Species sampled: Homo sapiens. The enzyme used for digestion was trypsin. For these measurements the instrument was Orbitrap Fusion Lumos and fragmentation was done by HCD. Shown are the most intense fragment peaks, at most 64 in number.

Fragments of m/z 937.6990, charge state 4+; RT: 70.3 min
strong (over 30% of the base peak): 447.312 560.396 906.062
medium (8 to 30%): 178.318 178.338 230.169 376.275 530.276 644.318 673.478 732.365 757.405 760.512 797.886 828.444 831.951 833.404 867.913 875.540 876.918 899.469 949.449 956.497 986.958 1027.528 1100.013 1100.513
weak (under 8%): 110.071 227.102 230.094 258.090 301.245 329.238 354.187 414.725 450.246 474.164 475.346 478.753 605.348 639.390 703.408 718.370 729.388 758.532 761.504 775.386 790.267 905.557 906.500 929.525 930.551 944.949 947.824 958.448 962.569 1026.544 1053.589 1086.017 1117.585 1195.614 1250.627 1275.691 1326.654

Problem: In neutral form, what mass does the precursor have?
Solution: The expression (m/z − 1.00728) × 4 evaluates to 3746.767 Da.

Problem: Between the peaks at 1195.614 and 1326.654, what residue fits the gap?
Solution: Taking the difference yields 131.040, in agreement with methionine (M), residue mass 131.040.

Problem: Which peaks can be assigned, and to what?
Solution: 376.275 y1 +K[+229.1629], 447.312 y2 +A, 560.396 y3 +I, 673.478 y4 +L, 760.512 y5 +S, 875.540 y6 +D, 962.569 y7 +S, 775.386 y12++, 530.276 b3 +[+229.1629]-AND, 644.318 b5 +GG, 757.405 b6 +L, 828.444 b7 +A, 899.469 b8 +A, 956.497 b9 +G, 1027.528 b10 +A, 1195.614 b12 +PA, 1326.654 b13 +M, 732.365 b14++ +H, 797.886 b15++ +M, 833.404 b16++ +A, 876.918 b17++ +S, 958.448 b18++ +Y, 986.958 b19++ +G, 1100.013 b21++ +PE, 867.913 b17-H2O++, 949.449 b18-H2O++, 227.102 internal-PE, 230.094 internal-PC[+57.0215]-CO, 258.090 internal-PC[+57.0215], 474.164 internal-PC[+57.0215]TD, 110.071 H immonium, 230.169 intact tag, 1100.513 b21++ 13C

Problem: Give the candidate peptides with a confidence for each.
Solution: [+229.1629]-ANDGGLAAGAPAMHMASYGPEPC[+57.0215]TDNSDSLIAK[+229.1629]
Conf.: high

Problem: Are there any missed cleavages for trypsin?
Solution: Zero.

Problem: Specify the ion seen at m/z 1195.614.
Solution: That's b12 at m/z 1195.614, in other words the first 12 residues (ANDGGLAAGAPA), charge 1+.

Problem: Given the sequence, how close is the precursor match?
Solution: Compared with the calculated m/z (937.7009), the error amounts to -2.0 ppm.